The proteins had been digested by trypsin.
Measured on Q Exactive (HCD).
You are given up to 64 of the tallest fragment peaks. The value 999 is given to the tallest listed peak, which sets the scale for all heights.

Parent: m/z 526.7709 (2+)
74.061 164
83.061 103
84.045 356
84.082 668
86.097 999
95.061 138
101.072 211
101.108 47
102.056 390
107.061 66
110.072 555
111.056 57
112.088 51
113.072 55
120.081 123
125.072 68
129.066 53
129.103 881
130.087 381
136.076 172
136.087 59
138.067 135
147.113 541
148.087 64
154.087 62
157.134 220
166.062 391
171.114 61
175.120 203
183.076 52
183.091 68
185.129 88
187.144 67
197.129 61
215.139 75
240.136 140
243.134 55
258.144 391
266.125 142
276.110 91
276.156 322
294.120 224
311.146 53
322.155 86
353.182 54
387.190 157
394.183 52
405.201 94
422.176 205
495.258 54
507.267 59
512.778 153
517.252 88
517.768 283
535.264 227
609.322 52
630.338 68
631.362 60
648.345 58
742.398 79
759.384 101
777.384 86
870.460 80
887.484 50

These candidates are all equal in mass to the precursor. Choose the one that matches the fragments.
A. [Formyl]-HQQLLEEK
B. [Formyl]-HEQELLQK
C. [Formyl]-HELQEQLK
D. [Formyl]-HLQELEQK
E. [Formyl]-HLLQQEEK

Option A. A count of matched b and y ions gives 11 for A, 3 for B, 3 for C, 3 for D and 7 for E.

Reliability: 0.90
Fragment assignments:
147.113: y1
276.156: y2
405.201: y3
631.362: y5
887.484: y7
166.062: b1
294.120: b2
422.176: b3
535.264: b4
648.345: b5
777.384: b6
129.103: y1-H2O
130.087: y1-NH3
258.144: y2-H2O
387.190: y3-H2O
742.398: y6-NH3
870.460: y7-NH3
276.110: b2-H2O
517.252: b4-H2O
630.338: b5-H2O
759.384: b6-H2O
138.067: a1
266.125: a2
394.183: a3
507.267: a4
517.768: p-H2O++
215.139: internal LE-CO
243.134: internal LE
84.045: imm. E-H2O
84.082: imm. K-NH3
86.097: imm. L/I
101.072: imm. Q
101.108: imm. K
102.056: imm. E
110.072: imm. H